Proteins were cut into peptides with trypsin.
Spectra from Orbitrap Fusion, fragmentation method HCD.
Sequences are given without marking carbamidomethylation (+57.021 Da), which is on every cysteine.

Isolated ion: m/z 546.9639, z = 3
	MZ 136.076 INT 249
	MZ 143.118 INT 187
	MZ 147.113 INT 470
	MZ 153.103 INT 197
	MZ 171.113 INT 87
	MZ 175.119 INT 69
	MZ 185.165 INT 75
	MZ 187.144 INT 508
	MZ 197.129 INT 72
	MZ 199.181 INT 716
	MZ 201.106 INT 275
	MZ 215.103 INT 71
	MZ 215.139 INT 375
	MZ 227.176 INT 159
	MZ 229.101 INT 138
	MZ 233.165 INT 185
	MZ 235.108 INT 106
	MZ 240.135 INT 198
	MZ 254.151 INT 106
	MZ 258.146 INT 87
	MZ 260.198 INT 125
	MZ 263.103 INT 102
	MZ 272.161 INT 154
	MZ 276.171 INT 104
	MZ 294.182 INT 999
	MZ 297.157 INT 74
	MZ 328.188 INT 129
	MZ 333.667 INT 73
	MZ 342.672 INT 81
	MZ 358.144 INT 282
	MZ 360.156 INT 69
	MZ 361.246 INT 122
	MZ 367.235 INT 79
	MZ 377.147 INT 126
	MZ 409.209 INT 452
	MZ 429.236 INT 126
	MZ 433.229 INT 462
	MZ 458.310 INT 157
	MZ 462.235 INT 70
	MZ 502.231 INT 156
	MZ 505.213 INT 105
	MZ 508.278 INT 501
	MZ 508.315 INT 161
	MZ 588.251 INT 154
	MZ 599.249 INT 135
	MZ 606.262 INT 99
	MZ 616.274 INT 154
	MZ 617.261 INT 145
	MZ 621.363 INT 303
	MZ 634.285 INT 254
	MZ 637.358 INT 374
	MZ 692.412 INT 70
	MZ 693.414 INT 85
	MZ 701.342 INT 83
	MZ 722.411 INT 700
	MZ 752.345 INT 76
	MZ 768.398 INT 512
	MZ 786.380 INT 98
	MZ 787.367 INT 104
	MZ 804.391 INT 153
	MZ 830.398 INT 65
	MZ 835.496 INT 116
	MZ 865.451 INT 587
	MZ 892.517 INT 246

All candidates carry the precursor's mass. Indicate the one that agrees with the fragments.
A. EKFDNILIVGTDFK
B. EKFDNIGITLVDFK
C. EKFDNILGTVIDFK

The answer is EKFDNIGITLVDFK, option B. Matched ions (b and y): 6 for A, 11 for B and 8 for C.

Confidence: 99%
Identified fragments: 147.113 y1, 240.135 b2-H2O, 254.151 int. GIT-H2O, 258.146 b2, 272.161 int. GIT, 276.171 y2-H2O, 294.182 y2, 328.188 int. LVD, 377.147 int. FDN, 409.209 y3, 429.236 int. TLVD, 502.231 b4-H2O, 508.278 y4, 616.274 b5-H2O, 617.261 b5-NH3, 621.363 y5, 634.285 b5, 722.411 y6, 786.380 b7-H2O, 787.367 b7-NH3, 804.391 b7, 835.496 y7, 892.517 y8
Another precursor seems to contribute: LLPMEFTLK/2 at m/z 546.31, with 227.176 b2, 260.198 y2, 361.246 y3, 508.315 y4, 637.358 y5, 768.398 y6, 865.451 y7